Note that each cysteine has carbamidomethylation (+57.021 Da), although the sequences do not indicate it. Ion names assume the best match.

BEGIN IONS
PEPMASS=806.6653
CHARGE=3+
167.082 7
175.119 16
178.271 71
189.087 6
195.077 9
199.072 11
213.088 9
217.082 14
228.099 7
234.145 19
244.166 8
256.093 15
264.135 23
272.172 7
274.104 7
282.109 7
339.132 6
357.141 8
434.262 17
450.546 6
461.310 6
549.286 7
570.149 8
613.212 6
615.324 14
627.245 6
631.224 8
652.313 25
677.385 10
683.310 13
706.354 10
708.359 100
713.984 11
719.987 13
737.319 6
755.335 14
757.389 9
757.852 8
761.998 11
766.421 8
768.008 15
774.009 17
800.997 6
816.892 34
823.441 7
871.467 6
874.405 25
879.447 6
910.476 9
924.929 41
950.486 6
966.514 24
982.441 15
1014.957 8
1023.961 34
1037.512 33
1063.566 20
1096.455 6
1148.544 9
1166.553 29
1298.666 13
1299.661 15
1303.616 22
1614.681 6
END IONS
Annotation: {"234.145": "y2", "434.262": "y4", "549.286": "y5", "677.385": "y6", "879.447": "y8", "950.486": "y9", "1037.512": "y10", "1166.553": "y11", "1303.616": "y12", "652.313": "y12++", "816.892": "y15++", "874.405": "y16++", "924.929": "y17++", "982.441": "y18++", "274.104": "b3", "570.149": "b5", "1148.544": "y11-H2O", "1023.961": "y19-H3PO4++", "256.093": "b3-H2O", "357.141": "b4-H3PO4", "774.009": "parent-H3PO4+++", "800.997": "parent-NH3+++", "189.087": "int SE-CO", "199.072": "int SE-H2O", "217.082": "int SE"}
Interpretation: GSET(+79.97)DTDSEIHESASDKDSLSK
Match probability: 0.75
Alternative assignments: GS(+79.97)ETDTDSEIHESASDKDSLSK (confidence 0.20)

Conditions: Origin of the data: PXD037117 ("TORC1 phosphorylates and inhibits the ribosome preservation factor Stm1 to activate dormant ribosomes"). The study's record names Saccharomyces cerevisiae and Homo sapiens. Recorded for this sample: extract: phosphopeptides (Fe(III)-IMAC enrichment). Acquisition instrument: Orbitrap Fusion Lumos.